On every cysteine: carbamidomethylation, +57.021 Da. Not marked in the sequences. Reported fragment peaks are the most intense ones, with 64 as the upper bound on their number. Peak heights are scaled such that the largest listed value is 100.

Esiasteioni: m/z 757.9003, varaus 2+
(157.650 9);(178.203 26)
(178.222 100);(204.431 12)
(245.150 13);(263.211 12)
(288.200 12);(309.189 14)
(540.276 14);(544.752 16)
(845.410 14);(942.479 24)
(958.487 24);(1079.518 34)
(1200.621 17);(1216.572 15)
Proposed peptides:
1. NSLK[GG]IDNLDVNR (confidence 0.90)
PTMs: a diglycine remnant of ubiquitin on K4
Formula: C62H107N21O23
Calculated monoisotopic mass: 1513.7849 Da
Error: +0.8 ppm
Backbone bonds with an ion: 3 of 11
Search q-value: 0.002
Protein match: PC4 and SFRS1-interacting protein (PSIP1, O75475)
Observed mass: 1513.786 Da
Order taken from the database: N1-L3, D6-R12
Explained peaks: 540.276 = b4-NH3, 845.410 = y7, 958.487 = y8, 1200.621 = y9

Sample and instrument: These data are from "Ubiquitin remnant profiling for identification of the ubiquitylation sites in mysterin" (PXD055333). Organism(s): Homo sapiens. Sample details: strain: HEK293T; material: cells; genotype: mysterin RZ finger mutant (H4509A) overexpression; extract: K-ε-GG ubiquitin remnant peptide enrichment. The digesting enzyme was trypsin. These are HCD spectra acquired on Orbitrap Fusion Lumos.